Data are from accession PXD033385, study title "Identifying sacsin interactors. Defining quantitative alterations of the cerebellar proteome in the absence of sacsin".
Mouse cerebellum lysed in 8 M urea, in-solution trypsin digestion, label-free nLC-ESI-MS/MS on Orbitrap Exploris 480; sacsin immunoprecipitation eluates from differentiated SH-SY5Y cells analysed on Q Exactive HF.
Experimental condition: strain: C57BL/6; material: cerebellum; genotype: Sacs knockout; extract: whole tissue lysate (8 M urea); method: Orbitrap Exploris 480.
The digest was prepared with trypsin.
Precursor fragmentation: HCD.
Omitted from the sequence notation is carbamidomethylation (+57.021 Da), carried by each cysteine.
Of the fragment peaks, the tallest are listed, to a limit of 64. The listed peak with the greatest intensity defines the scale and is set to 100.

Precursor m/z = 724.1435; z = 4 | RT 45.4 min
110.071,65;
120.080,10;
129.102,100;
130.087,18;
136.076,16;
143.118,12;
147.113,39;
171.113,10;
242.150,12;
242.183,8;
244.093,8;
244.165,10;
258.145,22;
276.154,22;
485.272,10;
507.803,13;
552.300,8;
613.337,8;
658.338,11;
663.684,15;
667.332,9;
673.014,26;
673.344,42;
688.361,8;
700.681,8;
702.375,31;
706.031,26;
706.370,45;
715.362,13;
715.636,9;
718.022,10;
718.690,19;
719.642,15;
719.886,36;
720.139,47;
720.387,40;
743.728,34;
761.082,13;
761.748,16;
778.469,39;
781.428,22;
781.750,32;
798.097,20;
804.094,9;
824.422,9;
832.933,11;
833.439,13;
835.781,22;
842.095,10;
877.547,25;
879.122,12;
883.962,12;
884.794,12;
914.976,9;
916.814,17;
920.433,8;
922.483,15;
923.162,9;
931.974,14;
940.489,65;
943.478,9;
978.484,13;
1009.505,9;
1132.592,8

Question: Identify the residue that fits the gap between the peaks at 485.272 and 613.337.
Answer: The observed gap, 128.065, agrees with the residue mass of glutamine (Q), 128.059.

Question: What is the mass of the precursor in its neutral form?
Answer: Neutral mass = 4 × (m/z − 1.00728) = 2892.545 Da.

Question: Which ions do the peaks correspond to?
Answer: imm(H) at 110.071; y(1)-18 at 129.102; y(1)-17 at 130.087; imm(Y) at 136.076; y(1) at 147.113; int. LQ at 242.150; b(2) at 242.183; int. QD at 244.093; y(2)-18 at 258.145; y(2) at 276.154; b(4) at 485.272; y(8)^2 at 507.803; y(4) at 552.300; b(5) at 613.337; b(17)^3 at 673.014; b(17)^3 13C at 673.344; b(18)^3 at 706.031; b(18)^3 13C at 706.370; prec-18^4 at 719.642; prec-17^4 at 719.886; prec-17^4 13C at 720.139; prec-17^4 13C2 at 720.387; b(19)^3 at 743.728; y(19)^3 at 761.082; y(6) at 778.469; b(20)^3 at 781.428; b(7) at 824.422; b(14)^2 at 832.933; b(14)^2 13C at 833.439; b(21)^3 at 835.781; y(21)^3 at 842.095; y(7) at 877.547; y(22)^3 at 884.794; y(23)^3 at 922.483; b(16)-17^2 at 931.974; b(16)^2 at 940.489; y(19)-17^2 at 1132.592

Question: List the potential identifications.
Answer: KLQDQPNIQRTEVNTNHVLIYIEK
How sure: very strong, 99%

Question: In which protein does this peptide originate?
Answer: Pregnancy zone protein (Pzp, Q61838, Mus musculus), residues 1417 to 1440.